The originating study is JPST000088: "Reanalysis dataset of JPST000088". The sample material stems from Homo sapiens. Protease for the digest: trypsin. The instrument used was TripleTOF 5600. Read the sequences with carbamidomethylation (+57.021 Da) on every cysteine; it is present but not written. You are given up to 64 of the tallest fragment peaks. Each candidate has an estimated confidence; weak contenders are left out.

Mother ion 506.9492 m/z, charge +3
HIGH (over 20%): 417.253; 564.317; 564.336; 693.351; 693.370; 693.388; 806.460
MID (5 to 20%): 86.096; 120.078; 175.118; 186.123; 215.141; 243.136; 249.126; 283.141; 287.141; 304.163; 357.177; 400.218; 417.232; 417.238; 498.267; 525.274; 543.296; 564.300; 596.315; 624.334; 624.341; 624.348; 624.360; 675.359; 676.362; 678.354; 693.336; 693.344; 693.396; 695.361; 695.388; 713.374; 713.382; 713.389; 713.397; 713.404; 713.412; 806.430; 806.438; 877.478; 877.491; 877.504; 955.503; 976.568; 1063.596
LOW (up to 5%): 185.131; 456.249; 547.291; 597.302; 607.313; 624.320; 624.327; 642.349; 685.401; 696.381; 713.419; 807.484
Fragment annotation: 175.118 -> y1, 304.163 -> y2, 417.253 -> y3, 564.317 -> y4, 693.351 -> y5, 806.438 -> y6, 877.478 -> y7, 1063.596 -> y9, 243.136 -> b2, 357.177 -> b3, 456.249 -> b4, 642.349 -> b6, 713.382 -> b7, 955.503 -> b9, 400.218 -> y3-NH3, 547.291 -> y4-NH3, 675.359 -> y5-H2O, 525.274 -> b5-H2O, 624.334 -> b6-H2O, 695.361 -> b7-H2O, 215.141 -> a2, 86.096 -> imm(L/I), 120.078 -> imm(F)
Best match: LENVSVALEFLER
Estimated confidence: 99%
Molecular formula: C68H111N17O22
Calculated monoisotopic mass: 1517.8090 Da
Share of listed intensity explained: 40%
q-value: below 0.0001
Source protein: Filamin-C (FLNC, Q14315)
Position in protein: 97-109
Protein's organism: Homo sapiens
Neutral mass: 1517.826 Da